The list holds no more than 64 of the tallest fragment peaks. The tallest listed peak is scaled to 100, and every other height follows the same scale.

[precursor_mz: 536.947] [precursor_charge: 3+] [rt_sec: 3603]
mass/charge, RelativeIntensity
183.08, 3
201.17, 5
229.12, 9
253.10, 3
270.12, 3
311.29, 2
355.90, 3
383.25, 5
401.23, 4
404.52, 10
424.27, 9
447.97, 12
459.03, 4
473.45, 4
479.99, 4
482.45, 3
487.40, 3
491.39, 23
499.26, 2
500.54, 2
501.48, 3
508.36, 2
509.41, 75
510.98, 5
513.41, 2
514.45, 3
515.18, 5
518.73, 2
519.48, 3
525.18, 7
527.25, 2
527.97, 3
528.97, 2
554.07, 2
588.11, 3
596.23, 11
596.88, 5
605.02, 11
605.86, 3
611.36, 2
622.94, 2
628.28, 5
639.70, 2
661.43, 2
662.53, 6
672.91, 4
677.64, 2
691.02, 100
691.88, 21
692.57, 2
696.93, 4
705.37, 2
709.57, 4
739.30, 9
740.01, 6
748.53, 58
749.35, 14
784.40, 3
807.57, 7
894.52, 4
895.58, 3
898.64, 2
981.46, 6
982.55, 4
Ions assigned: 807.57 [y7] | 404.52 [y7++] | 894.52 [y8 +S] | 447.97 [y8++] | 981.46 [y9 +S] | 491.39 [y9++] | 605.02 [y11++ +QV] | 662.53 [y12++ +D] | 691.02 [y13++ +G] | 748.53 [y14++ +D] | 229.12 [b2 +LD] | 401.23 [b4 +GD] | 628.28 [b6 +QV] | 739.30 [y14-H2O++] | 383.25 [b4-H2O] | 596.23 [y11-H2O++ or y11-NH3++] | 895.58 [y8 M+1] | 982.55 [y9 M+1]
Peptide: LDGDQVSSPHDVLVK, 99%
Modified residues: none | Theoretical neutral mass: 1607.8155 Da | Bonds covered: 7 of 14 | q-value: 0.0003 | From protein: Uridine phosphorylase 1 (UPP1, A0A8C0N440) | Position in protein: 276-290

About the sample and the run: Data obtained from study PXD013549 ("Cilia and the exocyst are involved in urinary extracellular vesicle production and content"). organism=Canis lupus familiaris. Experimental condition: strain: MDCK; material: extracellular vesicles from conditioned medium; medium: MEM with 5% exosome-depleted FBS; extract: ultracentrifugation pellet, tryptic digest. Enzyme used for proteolysis: trypsin. Instrument used: LTQ Orbitrap Elite. Expect fragment mass errors of up to 0.5 m/z.